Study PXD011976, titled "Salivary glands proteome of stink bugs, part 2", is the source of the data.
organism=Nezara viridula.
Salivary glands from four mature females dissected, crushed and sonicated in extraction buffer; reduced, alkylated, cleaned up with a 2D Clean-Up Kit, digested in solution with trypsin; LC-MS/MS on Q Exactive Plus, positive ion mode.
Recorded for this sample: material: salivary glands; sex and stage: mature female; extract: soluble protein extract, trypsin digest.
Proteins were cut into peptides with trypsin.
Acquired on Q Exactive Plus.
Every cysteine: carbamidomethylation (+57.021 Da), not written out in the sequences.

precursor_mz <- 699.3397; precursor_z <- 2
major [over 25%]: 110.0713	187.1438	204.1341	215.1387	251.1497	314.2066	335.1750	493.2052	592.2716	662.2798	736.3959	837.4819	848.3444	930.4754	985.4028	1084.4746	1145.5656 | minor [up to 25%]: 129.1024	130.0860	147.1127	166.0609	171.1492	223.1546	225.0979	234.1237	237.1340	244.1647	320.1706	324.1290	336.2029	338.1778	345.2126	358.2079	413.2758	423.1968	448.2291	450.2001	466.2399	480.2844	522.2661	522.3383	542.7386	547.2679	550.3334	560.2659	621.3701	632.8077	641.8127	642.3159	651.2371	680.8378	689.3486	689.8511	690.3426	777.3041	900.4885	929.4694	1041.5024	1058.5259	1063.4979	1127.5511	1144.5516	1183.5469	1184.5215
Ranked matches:
1. TIVVHADPDDMGK, 99%
Intensity explained: 64% | Order not fixed by the main ion series: T1-I2, P8-D9
Marked peaks:
110.0713  imm. H
129.1024  y1-H2O
130.0860  y1-NH3
147.1127  y1
187.1438  a2
204.1341  y2
215.1387  b2
237.1340  internal-VH
314.2066  b3
324.1290  internal-HAD
335.1750  y3
336.2029  internal-VVH
413.2758  b4
423.1968  internal-VHAD
450.2001  y4
493.2052  y9(2+)
522.3383  a5
542.7386  y10(2+)
550.3334  b5
592.2716  y11(2+)
621.3701  b6
662.2798  y6
736.3959  b7
777.3041  y7
848.3444  y8
930.4754  b9-H2O
985.4028  y9
1063.4979  b10
1084.4746  y10
1183.5469  y11
Probably co-isolated: LHSQPWVSDTPK [z=2] - y2 244.1647, b2 251.1497, y3 345.2126, b4 466.2399, y5 547.2679, y8 929.4694